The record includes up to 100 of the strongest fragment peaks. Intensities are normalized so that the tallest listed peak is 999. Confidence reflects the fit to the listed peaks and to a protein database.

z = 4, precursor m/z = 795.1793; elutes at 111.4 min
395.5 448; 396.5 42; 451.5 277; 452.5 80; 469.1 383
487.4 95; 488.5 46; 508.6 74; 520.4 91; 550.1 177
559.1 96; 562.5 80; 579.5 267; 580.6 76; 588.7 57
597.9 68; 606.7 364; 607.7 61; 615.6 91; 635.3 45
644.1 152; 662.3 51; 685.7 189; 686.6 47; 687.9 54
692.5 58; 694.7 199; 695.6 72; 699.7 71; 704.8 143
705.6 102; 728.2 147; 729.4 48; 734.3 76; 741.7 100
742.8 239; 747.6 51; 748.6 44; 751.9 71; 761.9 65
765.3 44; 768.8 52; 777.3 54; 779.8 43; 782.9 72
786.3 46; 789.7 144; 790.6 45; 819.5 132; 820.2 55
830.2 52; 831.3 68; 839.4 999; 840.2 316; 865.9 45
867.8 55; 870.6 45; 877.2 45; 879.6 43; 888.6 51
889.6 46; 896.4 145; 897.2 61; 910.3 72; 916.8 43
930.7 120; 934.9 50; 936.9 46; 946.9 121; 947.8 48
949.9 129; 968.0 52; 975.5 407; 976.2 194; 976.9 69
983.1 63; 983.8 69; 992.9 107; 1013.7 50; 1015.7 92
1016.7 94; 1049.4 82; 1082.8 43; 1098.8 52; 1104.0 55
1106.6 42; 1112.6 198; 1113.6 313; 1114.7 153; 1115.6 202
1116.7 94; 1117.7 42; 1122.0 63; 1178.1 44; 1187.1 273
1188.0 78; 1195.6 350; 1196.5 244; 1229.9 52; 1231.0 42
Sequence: (tmtpro)-NTPSPDVTLGTNPGTEDIQFPIQK(tmtpro)
Match confidence: near certain
Formula: C128[13C]14H227N31[15N]4O46 | Error: +1.0 ppm | Explained intensity: 30% | Backbone bonds with an ion: 11 of 23 | Protein: SURP and G-patch domain-containing protein 2 (SUGP2, Q8IX01) | Protein positions: 274-297 | Protein's organism: Homo sapiens | Neutral mass: 3176.688 Da | Stretches of unproven order: N1-T2, P3-V7, T8-L9, P13-Q19
Fragment annotation: 395.5 y4^2 | 451.5 y1 | 452.5 y1 13C | 469.1 y5^2 | 520.4 b2 | 562.5 y2-NH3 | 579.5 y2 | 580.6 y2 13C | 692.5 y3 | 742.8 b12-H2O^2 | 789.7 y4 | 839.4 y12^2 | 896.4 y13^2 | 946.9 y14^2 | 1015.7 b7 | 1229.9 b9 | 1231.0 b9 13C

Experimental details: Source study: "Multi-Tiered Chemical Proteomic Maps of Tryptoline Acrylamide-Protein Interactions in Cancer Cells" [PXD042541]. The origin of the sample is Homo sapiens. Sample details: strain: Ramos; material: cells. The digestion used trypsin. The experiment used CID for fragmentation. MS2 resolution: low (0.5 m/z tolerance).